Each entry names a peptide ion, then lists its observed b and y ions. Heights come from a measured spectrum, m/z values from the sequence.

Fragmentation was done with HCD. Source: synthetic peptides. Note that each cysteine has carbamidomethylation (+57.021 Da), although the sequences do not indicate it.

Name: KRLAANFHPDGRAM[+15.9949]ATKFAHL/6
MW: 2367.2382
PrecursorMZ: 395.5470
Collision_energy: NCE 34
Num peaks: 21
132.102 58 y1
244.137 11 y4 2+
269.161 100 y2
285.203 3 b2
327.706 4 b6 2+
340.198 78 y3
403.216 15 b11 3+
406.885 8 y11 3+
445.228 7 y12 3+
469.770 16 b8 2+
477.578 11 y13 3+
487.266 45 y4
523.265 7 y14 3+
585.302 5 b16 3+
604.320 20 b11 2+
609.824 9 y11 2+
615.361 11 y5
654.405 20 b6
667.338 17 y12 2+
715.864 9 y13 2+
801.473 7 b7

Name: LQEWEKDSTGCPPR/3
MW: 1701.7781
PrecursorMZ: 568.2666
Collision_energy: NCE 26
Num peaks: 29
175.119 1 y1
185.116 1 y3 2+
242.150 32 b2
265.131 2 y4 2+
272.172 1 y2
344.166 1 y6 2+
369.224 26 y3
371.193 8 b3
465.222 2 b7 2+
508.738 1 b8 2+
509.243 9 y9 2+
529.255 7 y4
557.272 3 b4
559.262 2 b9 2+
573.764 11 y10 2+
586.277 18 y5
666.804 27 y11 2+
686.314 1 b5
687.324 7 y6
731.325 100 y12 2+
774.356 7 y7
795.354 17 y13 2+
889.383 8 y8
929.436 1 b7
1016.468 2 b8
1017.478 4 y9
1117.516 1 b9
1146.521 1 y10
1174.537 1 b10

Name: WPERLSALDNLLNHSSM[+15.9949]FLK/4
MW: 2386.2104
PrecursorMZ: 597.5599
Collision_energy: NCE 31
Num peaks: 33
147.113 22 y1
204.136 1 y3 2+
260.197 10 y2
385.203 1 b6 2+
407.265 3 y3
433.215 11 y7 2+
490.237 12 y8 2+
516.601 1 y13 3+
534.777 3 b9 2+
546.779 11 y9 2+
554.301 1 y4
569.291 3 y15 3+
591.799 5 b10 2+
603.321 7 y10 2+
641.333 7 y5
648.341 2 b11 2+
659.019 3 y17 3+
660.342 16 y11 2+
702.033 7 y18 3+
717.856 17 y12 2+
728.365 26 y6
734.384 100 y19 3+
747.709 4 b19 3+
769.399 3 b6
774.398 8 y13 2+
809.917 4 y14 2+
853.433 2 y15 2+
865.424 13 y7
909.975 1 y16 2+
917.466 3 b16 2+
979.467 17 y8
1052.546 3 y18 2+
1092.551 5 y9